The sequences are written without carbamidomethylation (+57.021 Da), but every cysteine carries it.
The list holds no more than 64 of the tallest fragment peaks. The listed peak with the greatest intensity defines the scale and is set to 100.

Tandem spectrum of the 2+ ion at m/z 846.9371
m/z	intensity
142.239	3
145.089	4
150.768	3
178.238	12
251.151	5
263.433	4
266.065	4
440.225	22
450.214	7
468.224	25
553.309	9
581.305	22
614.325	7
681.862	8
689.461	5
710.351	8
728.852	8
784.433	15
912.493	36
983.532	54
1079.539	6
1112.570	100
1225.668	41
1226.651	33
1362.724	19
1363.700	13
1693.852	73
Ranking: {"TSAAHLEAGAGLPSSAPR": "90%"}
Molecular formula: C71H117N23O25
Intensity explained: 70%
Observed mass: 1691.860 Da
Ion assignments:
251.151  int. HL
440.225  a5
450.214  b5-H2O
468.224  b5
553.309  a6
581.305  b6
614.325  y6
681.862  y14++
710.351  b7
784.433  y8
912.493  y10
983.532  y11
1079.539  b12
1112.570  y12
1225.668  y13
1362.724  y14

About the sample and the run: Species listed for the study: Spodoptera frugiperda and Trichoplusia ni. Experimental condition: strain: High Five; material: cells; extract: tryptic peptides, high pH reversed-phase prefractionated; method: MaxQuant Andromeda peak list, HCD FTMS. Cleaved with trypsin. Fragment peaks have been charge-reduced to 1+ wherever their charge could be determined.